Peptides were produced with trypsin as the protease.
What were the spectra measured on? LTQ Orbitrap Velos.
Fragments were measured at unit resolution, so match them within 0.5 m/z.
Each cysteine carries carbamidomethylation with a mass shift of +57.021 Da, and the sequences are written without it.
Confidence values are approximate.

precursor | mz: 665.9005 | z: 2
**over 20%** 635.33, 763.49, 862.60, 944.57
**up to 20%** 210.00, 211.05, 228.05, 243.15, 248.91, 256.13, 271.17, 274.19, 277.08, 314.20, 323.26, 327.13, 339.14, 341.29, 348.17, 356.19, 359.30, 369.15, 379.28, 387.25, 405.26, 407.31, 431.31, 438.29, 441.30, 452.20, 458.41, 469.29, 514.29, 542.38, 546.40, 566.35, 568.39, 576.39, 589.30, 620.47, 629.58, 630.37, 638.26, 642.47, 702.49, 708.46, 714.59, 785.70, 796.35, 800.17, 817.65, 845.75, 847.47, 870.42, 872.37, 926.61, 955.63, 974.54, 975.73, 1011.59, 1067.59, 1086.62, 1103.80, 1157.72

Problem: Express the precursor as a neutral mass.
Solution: Take the m/z, subtract 1.00728, multiply what remains by 2, and you get 1329.786 Da.

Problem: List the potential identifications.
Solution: INQLVKPSYIR (99%)

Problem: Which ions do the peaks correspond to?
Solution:
m/z 211.05: b2-NH3
m/z 271.17: y2-NH3
m/z 339.14: b3-NH3
m/z 356.19: b3
m/z 441.30: a4
m/z 452.20: b4-NH3
m/z 469.29: b4
m/z 568.39: b5
m/z 635.33: y5
m/z 763.49: y6
m/z 862.60: y7
m/z 975.73: y8
m/z 1086.62: y9-NH3
m/z 1103.80: y9

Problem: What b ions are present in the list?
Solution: b3, b4 and b5.